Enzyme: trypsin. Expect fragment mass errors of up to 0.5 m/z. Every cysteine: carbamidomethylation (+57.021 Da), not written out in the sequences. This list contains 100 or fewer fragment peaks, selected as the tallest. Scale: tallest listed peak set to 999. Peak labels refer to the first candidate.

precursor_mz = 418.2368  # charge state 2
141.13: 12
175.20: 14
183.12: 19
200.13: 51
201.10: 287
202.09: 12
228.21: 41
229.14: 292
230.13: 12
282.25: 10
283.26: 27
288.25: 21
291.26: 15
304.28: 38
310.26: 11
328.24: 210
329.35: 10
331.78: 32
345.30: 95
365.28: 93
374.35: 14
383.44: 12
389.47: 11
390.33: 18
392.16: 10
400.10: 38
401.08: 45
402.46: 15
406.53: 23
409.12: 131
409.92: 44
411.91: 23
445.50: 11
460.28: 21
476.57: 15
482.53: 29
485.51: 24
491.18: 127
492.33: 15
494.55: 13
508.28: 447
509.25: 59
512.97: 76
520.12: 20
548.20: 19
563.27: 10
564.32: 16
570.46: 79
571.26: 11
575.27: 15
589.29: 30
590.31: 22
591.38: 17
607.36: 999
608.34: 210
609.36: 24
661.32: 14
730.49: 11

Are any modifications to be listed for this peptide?
None to report.

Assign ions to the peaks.
288.25,y2 +LR
345.30,y3 +G
508.28,y4 +Y
607.36,y5 +V
304.28,y5(2+)
229.14,b2 +DI
328.24,b3 +V
491.18,b4 +Y
201.10,a2
409.12,precursor-H2O(2+)
492.33,b4 iso1
509.25,y4 iso1
608.34,y5 iso1

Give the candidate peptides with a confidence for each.
DIVYGLR (confidence 0.99)

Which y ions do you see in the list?
y2, y3, y4 and y5.

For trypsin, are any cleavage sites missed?
None were missed.

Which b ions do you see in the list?
b2, b3 and b4.

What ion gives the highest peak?
m/z 607.36 corresponds to y5, i.e. the last 5 residues (VYGLR), charge 1+.